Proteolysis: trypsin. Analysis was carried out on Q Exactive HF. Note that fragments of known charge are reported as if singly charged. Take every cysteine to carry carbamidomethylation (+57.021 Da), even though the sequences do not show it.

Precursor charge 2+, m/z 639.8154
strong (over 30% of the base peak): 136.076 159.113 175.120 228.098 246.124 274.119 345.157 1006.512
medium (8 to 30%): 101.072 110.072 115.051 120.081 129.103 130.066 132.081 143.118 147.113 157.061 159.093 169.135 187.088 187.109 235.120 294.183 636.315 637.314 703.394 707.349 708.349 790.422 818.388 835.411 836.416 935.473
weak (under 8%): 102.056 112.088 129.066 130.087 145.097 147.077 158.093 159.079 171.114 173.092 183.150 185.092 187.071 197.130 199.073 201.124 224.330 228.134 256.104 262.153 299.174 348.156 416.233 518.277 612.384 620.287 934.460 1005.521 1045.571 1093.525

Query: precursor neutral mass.
In daltons, 1277.616, from (m/z − 1.00728) × 2.

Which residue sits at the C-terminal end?
Arginine, symbol R.

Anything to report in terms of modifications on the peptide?
Modifications to report: none.

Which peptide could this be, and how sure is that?
SWAVQAPNYSR
Probability: 99%

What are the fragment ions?
* 175.120 = y1 +R
* 262.153 = y2 +S
* 636.315 = y5 +PNY
* 707.349 = y6 +A
* 835.411 = y7 +Q
* 1005.521 = y9 +AV
* 274.119 = b2 +SW
* 345.157 = b3 +A
* 158.093 = y1-NH3
* 818.388 = y7-NH3
* 256.104 = b2-H2O
* 836.416 = b8-H2O
* 246.124 = a2
* 143.118 = AV-CO internal
* 171.114 = AV internal
* 228.134 = VQ internal
* 299.174 = AVQ internal
* 101.072 = Imm-Q
* 112.088 = Imm-R-NH3
* 136.076 = Imm-Y
* 159.093 = Imm-W

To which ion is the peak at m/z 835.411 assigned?
The peak at m/z 835.411 comes from y7, that is, the last 7 residues (QAPNYSR), charge 1+.